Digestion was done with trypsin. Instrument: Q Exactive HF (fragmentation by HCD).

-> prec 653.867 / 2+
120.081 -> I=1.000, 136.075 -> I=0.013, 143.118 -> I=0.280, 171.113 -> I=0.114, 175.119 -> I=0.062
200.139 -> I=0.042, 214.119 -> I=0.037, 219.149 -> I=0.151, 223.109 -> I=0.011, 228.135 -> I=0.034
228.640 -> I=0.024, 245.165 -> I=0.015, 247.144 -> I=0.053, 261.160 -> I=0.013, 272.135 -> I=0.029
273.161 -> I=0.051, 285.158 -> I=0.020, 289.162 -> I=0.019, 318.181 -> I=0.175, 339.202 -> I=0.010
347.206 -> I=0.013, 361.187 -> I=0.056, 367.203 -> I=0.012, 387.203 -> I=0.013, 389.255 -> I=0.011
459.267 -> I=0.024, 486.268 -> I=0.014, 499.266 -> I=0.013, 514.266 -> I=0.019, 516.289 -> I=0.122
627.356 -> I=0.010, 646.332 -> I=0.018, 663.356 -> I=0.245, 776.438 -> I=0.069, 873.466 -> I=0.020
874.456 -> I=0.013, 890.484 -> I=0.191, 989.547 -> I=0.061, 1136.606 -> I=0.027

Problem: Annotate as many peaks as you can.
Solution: 120.081 is imm F | 143.118 is a2 | 171.113 is b2 | 175.119 is y1 | 200.139 is int(NI-CO) | 214.119 is int(VN) | 219.149 is int(FV-CO) | 228.135 is int(NI) | 247.144 is int(FV) | 261.160 is int(IF) | 272.135 is y2-NH3 | 285.158 is int(GIN) | 289.162 is y2 | 318.181 is b3 | 361.187 is int(FVN) | 459.267 is y4 | 499.266 is y5-NH3 | 514.266 is b5-NH3 | 516.289 is y5 | 646.332 is y6-NH3 | 663.356 is y6 | 776.438 is y7 | 890.484 is y8 | 989.547 is y9

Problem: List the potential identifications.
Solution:
1. GIFVNIFGGINR (confidence 99%)

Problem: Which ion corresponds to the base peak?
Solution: It is imm F at m/z 120.081: the immonium ion of phenylalanine.

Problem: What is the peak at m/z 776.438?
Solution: The signal at m/z 776.438 is annotated y7: the last 7 residues (IFGGINR), charge 1+.

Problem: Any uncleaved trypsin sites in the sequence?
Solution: It has none.